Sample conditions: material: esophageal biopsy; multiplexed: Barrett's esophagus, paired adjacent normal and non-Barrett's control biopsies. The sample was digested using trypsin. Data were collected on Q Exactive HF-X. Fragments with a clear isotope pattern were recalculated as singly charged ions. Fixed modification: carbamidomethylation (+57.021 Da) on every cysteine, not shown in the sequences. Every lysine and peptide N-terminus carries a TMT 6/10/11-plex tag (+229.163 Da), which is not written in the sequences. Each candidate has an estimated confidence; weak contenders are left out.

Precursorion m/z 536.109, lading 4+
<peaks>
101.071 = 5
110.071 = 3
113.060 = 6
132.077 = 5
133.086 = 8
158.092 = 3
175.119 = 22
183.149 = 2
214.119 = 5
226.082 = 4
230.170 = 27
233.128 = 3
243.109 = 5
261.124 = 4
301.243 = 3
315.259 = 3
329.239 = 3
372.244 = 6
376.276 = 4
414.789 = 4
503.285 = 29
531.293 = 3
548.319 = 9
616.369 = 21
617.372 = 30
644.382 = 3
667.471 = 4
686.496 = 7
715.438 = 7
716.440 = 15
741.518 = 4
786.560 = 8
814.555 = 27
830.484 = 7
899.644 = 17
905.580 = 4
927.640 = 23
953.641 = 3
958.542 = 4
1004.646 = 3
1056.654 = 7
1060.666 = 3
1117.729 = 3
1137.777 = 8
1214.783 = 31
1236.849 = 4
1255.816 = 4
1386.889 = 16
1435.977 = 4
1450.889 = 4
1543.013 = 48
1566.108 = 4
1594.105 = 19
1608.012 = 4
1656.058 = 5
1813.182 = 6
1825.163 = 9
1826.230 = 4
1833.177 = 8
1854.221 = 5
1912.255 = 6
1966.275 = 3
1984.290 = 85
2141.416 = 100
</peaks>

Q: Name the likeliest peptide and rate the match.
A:
* VKQLPLVKPYLR (confidence 99%)

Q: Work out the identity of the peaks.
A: 101.071 is imm(Q) | 158.092 is y1-17 | 175.119 is y1 | 230.170 is cleaved tag | 301.243 is a1 | 329.239 is b1 | 531.293 is y4-17 | 548.319 is y4 | 667.471 is int. PLVK | 686.496 is b2 | 786.560 is a3 | 814.555 is b3 | 899.644 is a4 | 905.580 is y5 | 927.640 is b4 | 1004.646 is y6 | 1117.729 is y7 | 1137.777 is b6 | 1214.783 is y8 | 1236.849 is b7 | 1566.108 is a8 | 1594.105 is b8 | 1813.182 is y11 | 1826.230 is a10 | 1854.221 is b10 | 2141.416 is precursor

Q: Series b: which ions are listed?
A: b1, b2, b3, b4, b6, b7, b8 and b10.

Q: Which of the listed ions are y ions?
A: y1, y4, y5, y6, y7, y8 and y11.

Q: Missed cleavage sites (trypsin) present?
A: No cut occurred after K2, so the count is 1.

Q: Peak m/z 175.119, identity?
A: That's y1 at m/z 175.119, in other words the last residue (R), charge 1+.